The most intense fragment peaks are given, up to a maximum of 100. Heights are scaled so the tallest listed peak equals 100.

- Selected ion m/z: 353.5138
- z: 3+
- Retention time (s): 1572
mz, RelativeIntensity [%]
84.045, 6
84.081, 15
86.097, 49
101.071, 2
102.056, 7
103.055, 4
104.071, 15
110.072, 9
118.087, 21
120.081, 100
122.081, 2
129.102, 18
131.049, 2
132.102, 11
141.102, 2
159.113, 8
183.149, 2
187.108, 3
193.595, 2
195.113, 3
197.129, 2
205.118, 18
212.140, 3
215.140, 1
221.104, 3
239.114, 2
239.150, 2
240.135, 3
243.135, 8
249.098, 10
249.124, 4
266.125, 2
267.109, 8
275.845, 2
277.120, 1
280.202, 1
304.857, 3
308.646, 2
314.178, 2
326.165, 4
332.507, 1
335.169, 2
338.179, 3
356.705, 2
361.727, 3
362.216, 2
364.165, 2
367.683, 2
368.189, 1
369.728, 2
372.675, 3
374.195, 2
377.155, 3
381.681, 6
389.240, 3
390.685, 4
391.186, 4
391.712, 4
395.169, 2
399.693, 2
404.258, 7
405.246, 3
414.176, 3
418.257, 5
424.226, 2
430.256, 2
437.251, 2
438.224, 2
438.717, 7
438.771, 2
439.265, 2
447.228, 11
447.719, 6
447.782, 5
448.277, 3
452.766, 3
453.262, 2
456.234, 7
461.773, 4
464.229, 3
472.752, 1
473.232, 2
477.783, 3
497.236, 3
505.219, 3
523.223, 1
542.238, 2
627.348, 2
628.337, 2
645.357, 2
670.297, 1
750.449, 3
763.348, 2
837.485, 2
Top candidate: FEHQQKEL
Conf.: secure, 99%
Could also be: none found
Modifications: none; Elemental formula: C47H71N13O15; Calculated mass: 1057.5193 Da; Bond coverage: 7 of 7; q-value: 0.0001; Protein: Heat shock cognate 71 kDa protein (HSPA8, P11142); Residues: 592-599
Assigned peaks: 132.102 = y1, 389.240 = y3, 645.357 = y5, 391.712 = y6++, 456.234 = y7++, 277.120 = b2, 414.176 = b3, 542.238 = b4, 670.297 = b5, 399.693 = b6++, 243.135 = y2-H2O, 627.348 = y5-H2O, 628.337 = y5-NH3, 314.178 = y5-H2O++, 447.228 = y7-H2O++, 447.719 = y7-NH3++, 391.186 = b6-NH3++, 249.124 = a2, 239.114 = int(EH-CO), 249.098 = int(EH-H2O), 266.125 = int(HQ), 267.109 = int(EH), 377.155 = int(EHQ-H2O), 395.169 = int(EHQ), 523.223 = int(EHQQ), 84.045 = imm(E-H2O), 84.081 = imm(K-NH3), 86.097 = imm(L/I), 101.071 = imm(Q), 102.056 = imm(E), 110.072 = imm(H), 120.081 = imm(F)

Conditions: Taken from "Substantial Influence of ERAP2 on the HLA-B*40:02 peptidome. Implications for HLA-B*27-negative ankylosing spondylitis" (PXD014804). In terms of species, the sample is from Homo sapiens. The sample: strain: HMy2.C1R transfected with HLA-B*40:02; material: B lymphoblastoid cells; extract: HLA class I-bound peptides (W6/32 immunoaffinity, acid elution). The samples were not digested with a protease. Acquired on Q Exactive with HCD.